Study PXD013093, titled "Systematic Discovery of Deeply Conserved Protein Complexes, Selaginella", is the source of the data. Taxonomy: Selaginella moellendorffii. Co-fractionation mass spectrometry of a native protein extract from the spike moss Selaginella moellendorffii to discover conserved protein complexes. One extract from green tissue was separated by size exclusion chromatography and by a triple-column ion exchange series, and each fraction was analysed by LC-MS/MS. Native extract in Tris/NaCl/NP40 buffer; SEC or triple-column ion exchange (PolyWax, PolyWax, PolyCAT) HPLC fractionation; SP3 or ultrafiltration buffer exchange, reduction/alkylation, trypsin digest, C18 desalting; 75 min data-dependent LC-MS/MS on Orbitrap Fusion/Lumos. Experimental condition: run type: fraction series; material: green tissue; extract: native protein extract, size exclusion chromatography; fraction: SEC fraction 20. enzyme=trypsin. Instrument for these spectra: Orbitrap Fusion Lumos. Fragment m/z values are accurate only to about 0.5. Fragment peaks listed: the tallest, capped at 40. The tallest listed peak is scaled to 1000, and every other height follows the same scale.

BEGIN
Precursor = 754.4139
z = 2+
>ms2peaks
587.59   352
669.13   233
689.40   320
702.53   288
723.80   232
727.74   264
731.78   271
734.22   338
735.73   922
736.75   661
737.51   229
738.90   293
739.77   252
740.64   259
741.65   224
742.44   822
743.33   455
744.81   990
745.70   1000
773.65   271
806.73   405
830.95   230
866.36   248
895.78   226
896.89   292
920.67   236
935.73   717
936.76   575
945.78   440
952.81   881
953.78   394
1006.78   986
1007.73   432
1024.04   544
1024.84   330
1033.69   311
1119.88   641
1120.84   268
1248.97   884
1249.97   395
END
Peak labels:
735.73: y7+
806.73: y8+
935.73: y9+
1006.78: y10+
1119.88: y11+
1248.97: y12+
702.53: b6+
773.65: b7+
920.67: b8+
1033.69: b9+
745.70: precursor-H2O++
1007.73: y10+ 13C
1120.84: y11+ 13C
1249.97: y12+ 13C
Suggested sequence: MKEIAEAFLGATVK
ID confidence: high, 99%
Runners-up: none in contention
Modifications: none
Molecular formula: C68H114N16O20S
Monoisotopic mass: 1506.8116 Da
Precursor error: +1.1 ppm
Explained intensity: 43%
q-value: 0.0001
Neutral mass: 1506.813 Da
Order not fixed by the main ion series: M1-K2, G10-K14